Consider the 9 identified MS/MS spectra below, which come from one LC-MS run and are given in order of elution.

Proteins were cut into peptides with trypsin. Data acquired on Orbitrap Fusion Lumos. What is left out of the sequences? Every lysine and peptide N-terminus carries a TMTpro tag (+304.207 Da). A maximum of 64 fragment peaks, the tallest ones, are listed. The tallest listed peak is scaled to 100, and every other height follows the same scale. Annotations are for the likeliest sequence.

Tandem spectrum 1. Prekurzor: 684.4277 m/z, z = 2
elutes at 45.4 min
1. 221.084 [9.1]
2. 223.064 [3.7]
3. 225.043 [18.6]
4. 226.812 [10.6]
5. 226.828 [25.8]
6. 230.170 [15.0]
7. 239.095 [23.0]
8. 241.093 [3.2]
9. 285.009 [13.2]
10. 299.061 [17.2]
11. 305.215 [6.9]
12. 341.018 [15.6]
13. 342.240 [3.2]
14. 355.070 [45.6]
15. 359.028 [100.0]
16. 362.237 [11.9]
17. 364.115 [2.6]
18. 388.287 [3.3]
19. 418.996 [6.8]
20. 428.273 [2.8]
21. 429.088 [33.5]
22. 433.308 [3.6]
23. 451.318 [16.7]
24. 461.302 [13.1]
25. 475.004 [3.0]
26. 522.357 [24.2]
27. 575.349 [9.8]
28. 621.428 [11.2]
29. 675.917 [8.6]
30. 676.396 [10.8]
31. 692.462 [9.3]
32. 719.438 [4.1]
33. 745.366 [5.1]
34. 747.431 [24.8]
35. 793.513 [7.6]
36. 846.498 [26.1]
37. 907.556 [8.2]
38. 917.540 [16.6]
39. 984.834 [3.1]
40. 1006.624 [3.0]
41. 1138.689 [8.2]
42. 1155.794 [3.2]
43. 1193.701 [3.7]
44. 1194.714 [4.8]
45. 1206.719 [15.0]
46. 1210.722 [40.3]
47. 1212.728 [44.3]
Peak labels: y1 +K = 451.318, y2 +A = 522.357, y3 +V = 621.428, y4 +A = 692.462, y5 +T = 793.513, y6 +N = 907.556, y7 +V = 1006.624, b1 +G = 362.237, b2 +V = 461.302, b3 +N = 575.349, b4 +T = 676.396, b5 +A = 747.431, b6 +V = 846.498, b7 +A = 917.540, a2 = 433.308, a5 = 719.438, parent-NH3++ = 675.917, whole tag = 305.215
Rank 1: GVNTAVAK
Match confidence: 99%
Molecular formula: C48[13C]14H108N12[15N]4O17

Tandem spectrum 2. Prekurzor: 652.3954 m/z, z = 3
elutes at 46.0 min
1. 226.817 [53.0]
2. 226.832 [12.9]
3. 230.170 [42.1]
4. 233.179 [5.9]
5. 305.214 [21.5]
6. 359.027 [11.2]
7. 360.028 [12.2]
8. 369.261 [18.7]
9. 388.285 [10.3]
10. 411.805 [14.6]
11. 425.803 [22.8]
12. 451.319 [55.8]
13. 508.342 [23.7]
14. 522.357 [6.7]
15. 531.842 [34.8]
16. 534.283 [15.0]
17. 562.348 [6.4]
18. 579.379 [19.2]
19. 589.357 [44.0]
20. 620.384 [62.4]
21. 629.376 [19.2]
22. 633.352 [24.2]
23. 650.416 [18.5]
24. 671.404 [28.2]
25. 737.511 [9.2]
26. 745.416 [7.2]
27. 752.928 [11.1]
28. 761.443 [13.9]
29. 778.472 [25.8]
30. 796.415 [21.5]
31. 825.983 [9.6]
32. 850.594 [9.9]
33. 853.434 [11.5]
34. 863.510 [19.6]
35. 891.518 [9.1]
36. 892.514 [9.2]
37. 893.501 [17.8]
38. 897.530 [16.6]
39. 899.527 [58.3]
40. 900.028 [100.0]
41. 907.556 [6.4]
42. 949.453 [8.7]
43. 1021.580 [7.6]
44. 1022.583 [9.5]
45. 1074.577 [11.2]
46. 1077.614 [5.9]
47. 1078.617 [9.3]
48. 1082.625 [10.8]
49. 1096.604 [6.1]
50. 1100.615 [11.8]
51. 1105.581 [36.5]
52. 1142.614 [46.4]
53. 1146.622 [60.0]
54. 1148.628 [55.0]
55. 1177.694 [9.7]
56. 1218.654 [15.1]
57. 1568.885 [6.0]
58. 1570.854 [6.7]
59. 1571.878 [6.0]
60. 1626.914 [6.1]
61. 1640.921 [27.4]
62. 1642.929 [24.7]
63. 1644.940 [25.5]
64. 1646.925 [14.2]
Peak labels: y1 +K = 451.319, y2 +Q = 579.379, y3 +A = 650.416, y4 +Q = 778.472, y5 +D = 893.501, y7 +PD = 1105.581, y8 +L = 1218.654, b1 +K = 737.511, b1++ = 369.261, b2 +L = 850.594, b2++ = 425.803, b4++ +PD = 531.842, b5 +D = 1177.694, b5++ = 589.357, b8++ +QAQ = 752.928, y2-NH3 = 562.348, y4-NH3 = 761.443, whole tag = 305.214
Rank 1: KLPDDQAQK
Match confidence: 99%
Molecular formula: C68[13C]21H150N16[15N]6O25

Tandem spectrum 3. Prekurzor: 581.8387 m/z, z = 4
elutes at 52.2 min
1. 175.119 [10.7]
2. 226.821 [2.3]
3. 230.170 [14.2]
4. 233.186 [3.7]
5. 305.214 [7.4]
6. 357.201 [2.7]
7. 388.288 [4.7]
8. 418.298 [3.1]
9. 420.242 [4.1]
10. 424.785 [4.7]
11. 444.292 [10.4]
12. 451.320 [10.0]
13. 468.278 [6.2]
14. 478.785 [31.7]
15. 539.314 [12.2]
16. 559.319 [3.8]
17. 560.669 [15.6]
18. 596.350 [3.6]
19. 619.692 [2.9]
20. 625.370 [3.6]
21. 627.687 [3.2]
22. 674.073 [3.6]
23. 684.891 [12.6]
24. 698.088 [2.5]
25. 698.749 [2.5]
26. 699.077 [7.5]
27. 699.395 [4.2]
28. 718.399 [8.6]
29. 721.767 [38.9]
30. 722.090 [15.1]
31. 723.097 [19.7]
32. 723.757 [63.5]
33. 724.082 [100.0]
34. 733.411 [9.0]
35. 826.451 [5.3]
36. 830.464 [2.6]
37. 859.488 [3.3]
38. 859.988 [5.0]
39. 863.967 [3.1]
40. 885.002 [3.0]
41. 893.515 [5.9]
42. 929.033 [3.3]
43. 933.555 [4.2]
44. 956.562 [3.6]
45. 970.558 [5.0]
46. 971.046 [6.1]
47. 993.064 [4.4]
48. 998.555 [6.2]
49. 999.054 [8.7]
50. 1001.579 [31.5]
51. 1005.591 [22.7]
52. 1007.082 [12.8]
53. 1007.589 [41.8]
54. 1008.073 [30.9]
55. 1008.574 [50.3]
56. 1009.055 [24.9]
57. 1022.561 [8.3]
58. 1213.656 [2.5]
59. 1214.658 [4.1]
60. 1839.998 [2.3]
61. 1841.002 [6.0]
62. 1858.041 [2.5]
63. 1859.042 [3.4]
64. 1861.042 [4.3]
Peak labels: y1 +R = 175.119, y4 +VVA = 444.292, y5 +D = 559.319, y9 = 956.562, y9++ = 478.785, y14++ = 893.515, y15++ +A = 929.033, y15+++ = 619.692, b1 +Y = 468.278, b2 +A = 539.314, b7++ = 684.891, b12+++ = 627.687, y8-NH3 = 826.451, y14-NH3++ = 885.002, whole tag = 305.214
Rank 1: YAPNAKDLAGRDVVAR
Match confidence: 90%
Molecular formula: C90[13C]14H172N26[15N]4O29

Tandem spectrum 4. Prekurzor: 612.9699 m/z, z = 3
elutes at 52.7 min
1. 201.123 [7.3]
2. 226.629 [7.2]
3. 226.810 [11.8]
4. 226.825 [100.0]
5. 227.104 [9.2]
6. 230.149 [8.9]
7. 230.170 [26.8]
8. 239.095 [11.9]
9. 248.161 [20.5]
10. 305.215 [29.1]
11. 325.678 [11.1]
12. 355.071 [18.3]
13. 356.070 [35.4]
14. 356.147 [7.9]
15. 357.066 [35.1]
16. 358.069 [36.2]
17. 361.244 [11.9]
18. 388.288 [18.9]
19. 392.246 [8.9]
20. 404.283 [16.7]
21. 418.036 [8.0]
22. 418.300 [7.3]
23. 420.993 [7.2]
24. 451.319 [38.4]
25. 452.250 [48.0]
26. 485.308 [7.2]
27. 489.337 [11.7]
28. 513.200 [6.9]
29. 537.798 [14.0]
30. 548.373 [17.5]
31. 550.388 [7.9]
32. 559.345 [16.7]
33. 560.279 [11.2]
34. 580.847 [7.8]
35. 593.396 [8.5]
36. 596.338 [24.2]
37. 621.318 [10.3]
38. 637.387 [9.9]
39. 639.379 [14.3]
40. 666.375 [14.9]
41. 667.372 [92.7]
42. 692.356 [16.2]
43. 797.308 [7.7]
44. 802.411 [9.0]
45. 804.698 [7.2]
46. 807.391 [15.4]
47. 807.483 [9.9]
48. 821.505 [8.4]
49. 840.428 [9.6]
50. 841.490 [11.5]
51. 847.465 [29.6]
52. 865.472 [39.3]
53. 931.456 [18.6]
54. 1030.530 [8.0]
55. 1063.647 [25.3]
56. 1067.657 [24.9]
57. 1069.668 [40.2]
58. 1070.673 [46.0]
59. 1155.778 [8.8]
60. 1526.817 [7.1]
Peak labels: y4 = 560.279, y6 +EL = 802.411, y7 +E = 931.456, y8 +V = 1030.530, b1 +M[Oxidation] = 452.250, b4 +PEE = 807.391, b2-CH4SO = 485.308, whole tag = 305.215
Rank 1: M[Oxidation]PEEVEELEQQR
Match confidence: 90%
Molecular formula: C70[13C]7H126N18[15N]2O29S

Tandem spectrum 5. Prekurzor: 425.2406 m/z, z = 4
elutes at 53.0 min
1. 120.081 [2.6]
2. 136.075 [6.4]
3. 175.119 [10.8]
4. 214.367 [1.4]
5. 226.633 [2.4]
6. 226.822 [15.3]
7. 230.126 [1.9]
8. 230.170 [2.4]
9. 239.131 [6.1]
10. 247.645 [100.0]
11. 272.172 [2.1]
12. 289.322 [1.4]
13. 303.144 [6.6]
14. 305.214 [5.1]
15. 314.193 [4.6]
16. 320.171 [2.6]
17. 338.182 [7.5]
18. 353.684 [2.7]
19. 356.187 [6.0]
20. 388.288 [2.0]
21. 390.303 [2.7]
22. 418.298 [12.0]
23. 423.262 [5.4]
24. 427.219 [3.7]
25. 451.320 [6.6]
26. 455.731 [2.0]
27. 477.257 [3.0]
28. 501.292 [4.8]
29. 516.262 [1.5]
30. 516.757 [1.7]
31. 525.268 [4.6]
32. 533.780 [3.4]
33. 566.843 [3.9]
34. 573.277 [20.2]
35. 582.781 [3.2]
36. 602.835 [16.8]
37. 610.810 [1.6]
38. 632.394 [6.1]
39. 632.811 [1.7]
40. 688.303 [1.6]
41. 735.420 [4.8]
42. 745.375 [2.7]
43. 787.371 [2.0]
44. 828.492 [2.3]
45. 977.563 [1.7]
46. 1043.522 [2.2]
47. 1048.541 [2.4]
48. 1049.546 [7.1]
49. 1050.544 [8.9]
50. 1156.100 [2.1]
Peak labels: y1 +R = 175.119, y3++ +YR = 247.645, y5++ +PD = 353.684, y6++ +F = 427.219, y8++ +GR = 533.780, y8+++ = 356.187, b1 +L = 418.298, b3 +VD = 632.394, b5++ +GR = 423.262, b8++ +FPD = 602.835, y2-NH3 = 314.193, y3-NH3 = 477.257, y3-NH3++ = 239.131, y8-H2O = 1048.541, y8-NH3++ = 525.268, y9-NH3++ = 582.781, b5-NH3 = 828.492, a1 = 390.303, int(YR) = 320.171, F immonium = 120.081, Y immonium = 136.075, whole tag = 305.214
Rank 1: LVDGRFPDYRR
Match confidence: 99%
Molecular formula: C70[13C]7H121N21[15N]2O20

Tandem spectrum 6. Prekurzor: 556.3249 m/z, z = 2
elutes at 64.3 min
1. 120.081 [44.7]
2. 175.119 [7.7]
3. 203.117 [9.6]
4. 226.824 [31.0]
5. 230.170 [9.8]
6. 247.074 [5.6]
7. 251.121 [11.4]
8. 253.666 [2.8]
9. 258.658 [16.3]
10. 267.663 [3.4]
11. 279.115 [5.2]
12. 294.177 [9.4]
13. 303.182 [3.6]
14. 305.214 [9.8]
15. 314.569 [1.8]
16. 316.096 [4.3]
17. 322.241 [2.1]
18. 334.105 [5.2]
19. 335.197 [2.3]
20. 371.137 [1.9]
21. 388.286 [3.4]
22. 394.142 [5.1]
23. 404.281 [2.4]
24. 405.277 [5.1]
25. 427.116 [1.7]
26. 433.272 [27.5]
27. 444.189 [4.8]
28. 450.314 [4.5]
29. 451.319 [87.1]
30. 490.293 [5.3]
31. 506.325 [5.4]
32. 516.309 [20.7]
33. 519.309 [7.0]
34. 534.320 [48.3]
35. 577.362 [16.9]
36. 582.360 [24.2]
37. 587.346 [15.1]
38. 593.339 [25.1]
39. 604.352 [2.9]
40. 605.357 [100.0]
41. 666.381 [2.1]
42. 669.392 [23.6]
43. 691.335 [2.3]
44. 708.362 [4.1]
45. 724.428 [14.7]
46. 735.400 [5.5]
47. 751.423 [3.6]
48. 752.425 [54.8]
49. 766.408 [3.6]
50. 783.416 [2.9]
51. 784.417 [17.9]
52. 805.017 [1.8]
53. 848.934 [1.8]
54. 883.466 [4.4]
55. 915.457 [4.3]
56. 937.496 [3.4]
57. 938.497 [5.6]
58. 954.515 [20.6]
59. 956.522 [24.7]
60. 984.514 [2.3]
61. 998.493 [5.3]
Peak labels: y1 +R = 175.119, y5 = 593.339, y6 +D = 708.362, b1 +V = 404.281, b2 +D = 519.309, b3 +F = 666.381, y6-NH3 = 691.335, b4-H2O = 735.400, F immonium = 120.081, whole tag = 305.214
Rank 1: VDFSLAR
Match confidence: 85%
Molecular formula: C44[13C]7H83N11[15N]2O14
Likely also present: QTAFMDSMK (3+), giving y1 = 451.319, b2 = 534.320, y2 = 582.360, b3 = 605.357, y3 = 669.392, b4 = 752.425, y4 = 784.417, b5 = 883.466, y5 = 915.457, b6 = 998.493

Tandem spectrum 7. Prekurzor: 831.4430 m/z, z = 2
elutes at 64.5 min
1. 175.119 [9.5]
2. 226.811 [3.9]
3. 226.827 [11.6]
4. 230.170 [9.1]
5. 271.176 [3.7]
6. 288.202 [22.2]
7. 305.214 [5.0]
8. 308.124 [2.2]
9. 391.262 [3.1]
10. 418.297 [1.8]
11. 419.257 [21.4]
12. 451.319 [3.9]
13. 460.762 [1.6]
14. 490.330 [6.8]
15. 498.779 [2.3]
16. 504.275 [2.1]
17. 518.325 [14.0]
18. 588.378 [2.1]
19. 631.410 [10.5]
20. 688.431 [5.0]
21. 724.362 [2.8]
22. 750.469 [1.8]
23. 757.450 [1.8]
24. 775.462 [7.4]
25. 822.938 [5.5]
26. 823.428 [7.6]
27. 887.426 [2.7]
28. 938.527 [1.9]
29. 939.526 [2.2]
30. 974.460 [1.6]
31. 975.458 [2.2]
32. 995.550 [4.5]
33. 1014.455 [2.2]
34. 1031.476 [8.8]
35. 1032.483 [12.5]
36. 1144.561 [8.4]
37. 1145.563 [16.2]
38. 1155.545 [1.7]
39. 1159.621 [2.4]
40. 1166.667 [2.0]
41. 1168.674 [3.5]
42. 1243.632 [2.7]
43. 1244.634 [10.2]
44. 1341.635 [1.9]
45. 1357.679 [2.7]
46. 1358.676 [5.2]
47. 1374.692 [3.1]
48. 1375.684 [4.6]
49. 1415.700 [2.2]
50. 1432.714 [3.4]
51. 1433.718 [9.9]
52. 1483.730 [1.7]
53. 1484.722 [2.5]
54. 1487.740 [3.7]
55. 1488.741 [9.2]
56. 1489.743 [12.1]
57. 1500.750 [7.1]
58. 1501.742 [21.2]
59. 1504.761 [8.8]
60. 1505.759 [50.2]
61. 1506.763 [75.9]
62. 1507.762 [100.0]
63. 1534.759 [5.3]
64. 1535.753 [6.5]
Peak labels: y1 +R = 175.119, y2 +I = 288.202, y4 +SE = 504.275, y6 +GY = 724.362, y7 +Y = 887.426, y8 +S = 974.460, y9 +G = 1031.476, y10 +L = 1144.561, y11 +V = 1243.632, b1 +N = 419.257, b2 +V = 518.325, b3 +L = 631.410, b4 +G = 688.431, b5 +S = 775.462, b6 +Y = 938.527, b7 +G = 995.550, b10 +YSE = 1374.692, y2-NH3 = 271.176, y9-NH3 = 1014.455, b5-H2O = 757.450, a1 = 391.262, a2 = 490.330, parent-NH3++ = 822.938, int(GSY) = 308.124, whole tag = 305.214, b6 M+1 = 939.526, b10 M+1 = 1375.684
Rank 1: NVLGSYGYSEIR
Match confidence: 99%
Molecular formula: C68[13C]7H117N17[15N]2O23

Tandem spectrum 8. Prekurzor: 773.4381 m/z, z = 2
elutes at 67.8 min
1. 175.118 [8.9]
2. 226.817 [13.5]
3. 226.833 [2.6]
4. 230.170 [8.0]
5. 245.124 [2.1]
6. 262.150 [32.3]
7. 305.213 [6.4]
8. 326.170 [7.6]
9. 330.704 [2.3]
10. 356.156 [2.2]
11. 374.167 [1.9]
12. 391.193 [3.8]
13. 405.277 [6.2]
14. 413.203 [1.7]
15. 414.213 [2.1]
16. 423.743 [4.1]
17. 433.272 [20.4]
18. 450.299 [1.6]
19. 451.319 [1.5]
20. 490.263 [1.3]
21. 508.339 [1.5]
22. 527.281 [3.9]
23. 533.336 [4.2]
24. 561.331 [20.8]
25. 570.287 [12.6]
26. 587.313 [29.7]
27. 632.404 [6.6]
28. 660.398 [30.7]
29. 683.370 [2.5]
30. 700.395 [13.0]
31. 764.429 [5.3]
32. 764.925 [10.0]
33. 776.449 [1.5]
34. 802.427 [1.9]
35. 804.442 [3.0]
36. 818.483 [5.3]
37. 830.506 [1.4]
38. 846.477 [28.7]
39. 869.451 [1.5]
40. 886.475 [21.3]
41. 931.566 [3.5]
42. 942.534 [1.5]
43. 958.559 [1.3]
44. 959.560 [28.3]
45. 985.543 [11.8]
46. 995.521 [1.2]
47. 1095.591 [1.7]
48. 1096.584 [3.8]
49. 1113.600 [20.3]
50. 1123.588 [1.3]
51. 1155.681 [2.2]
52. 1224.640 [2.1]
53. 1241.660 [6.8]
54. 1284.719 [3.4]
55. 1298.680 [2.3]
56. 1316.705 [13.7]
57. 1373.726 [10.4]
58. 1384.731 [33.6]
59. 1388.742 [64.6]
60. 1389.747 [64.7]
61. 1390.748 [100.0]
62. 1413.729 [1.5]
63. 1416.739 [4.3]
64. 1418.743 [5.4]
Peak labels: y1 +R = 175.118, y2 +S = 262.150, y3 +E = 391.193, y4 +V = 490.263, y5 +P = 587.313, y6 +L = 700.395, y7 +W = 886.475, y8 +V = 985.543, y9 +Q = 1113.600, b1 +Q = 433.272, b2 +Q = 561.331, b3 +V = 660.398, b4 +W = 846.477, b5 +L = 959.560, b7 +PV = 1155.681, b8 +E = 1284.719, y2-NH3 = 245.124, y3-NH3 = 374.167, y5-NH3 = 570.287, y6-NH3 = 683.370, y7-NH3 = 869.451, y9-H2O = 1095.591, y9-NH3 = 1096.584, b5-NH3 = 942.534, a1 = 405.277, a2 = 533.336, a3 = 632.404, a4 = 818.483, a5 = 931.566, parent-H2O++ = 764.429, parent-NH3++ = 764.925, int(PVE) = 326.170, int(PVES) = 413.203, int(QVW) = 414.213, whole tag = 305.213
Rank 1: QQVWLPVESR
Match confidence: 99%
Molecular formula: C64[13C]7H113N17[15N]2O19

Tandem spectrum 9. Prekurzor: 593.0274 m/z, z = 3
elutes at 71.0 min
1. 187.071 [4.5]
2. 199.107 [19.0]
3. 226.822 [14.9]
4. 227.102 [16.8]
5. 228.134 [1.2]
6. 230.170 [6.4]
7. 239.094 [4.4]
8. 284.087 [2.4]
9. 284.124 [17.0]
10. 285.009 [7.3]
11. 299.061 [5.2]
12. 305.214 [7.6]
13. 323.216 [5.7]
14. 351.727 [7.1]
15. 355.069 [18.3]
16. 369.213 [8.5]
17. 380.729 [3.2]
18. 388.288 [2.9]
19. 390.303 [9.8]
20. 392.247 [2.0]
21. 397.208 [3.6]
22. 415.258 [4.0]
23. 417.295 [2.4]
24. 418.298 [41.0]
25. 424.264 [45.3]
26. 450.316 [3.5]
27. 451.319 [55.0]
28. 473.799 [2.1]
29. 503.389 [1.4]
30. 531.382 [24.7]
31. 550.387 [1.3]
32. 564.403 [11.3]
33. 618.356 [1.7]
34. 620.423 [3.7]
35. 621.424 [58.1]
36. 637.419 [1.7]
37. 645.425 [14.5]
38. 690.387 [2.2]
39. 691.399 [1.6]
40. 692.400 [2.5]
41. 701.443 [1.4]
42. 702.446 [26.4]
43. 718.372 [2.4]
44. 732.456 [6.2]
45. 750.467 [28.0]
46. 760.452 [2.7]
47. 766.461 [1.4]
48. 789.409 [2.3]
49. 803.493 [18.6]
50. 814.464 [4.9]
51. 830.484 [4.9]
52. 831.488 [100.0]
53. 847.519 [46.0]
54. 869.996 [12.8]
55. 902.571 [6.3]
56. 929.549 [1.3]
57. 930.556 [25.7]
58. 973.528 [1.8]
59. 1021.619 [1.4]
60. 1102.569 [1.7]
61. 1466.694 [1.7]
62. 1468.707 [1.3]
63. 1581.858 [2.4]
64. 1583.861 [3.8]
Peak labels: y1 +K = 451.319, y2 +L = 564.403, y3 +G = 621.424, y4 +E = 750.467, y5 +P = 847.519, y5++ = 424.264, y6++ +V = 473.799, b1 +I = 418.298, b2 +I = 531.382, b3 +N = 645.425, b4 +G = 702.446, b5 +E = 831.488, b6 +V = 930.556, y4-H2O = 732.456, y5-H2O++ = 415.258, b5-NH3 = 814.464, a1 = 390.303, a2 = 503.389, a5 = 803.493, int(GE) = 187.071, int(PE-CO) = 199.107, int(PE) = 227.102, int(IN) = 228.134, int(PEG) = 284.124, int(PEGL) = 397.208, whole tag = 305.214
Rank 1: IINGEVPEGLK
Match confidence: 99%
Molecular formula: C68[13C]14H139N15[15N]4O23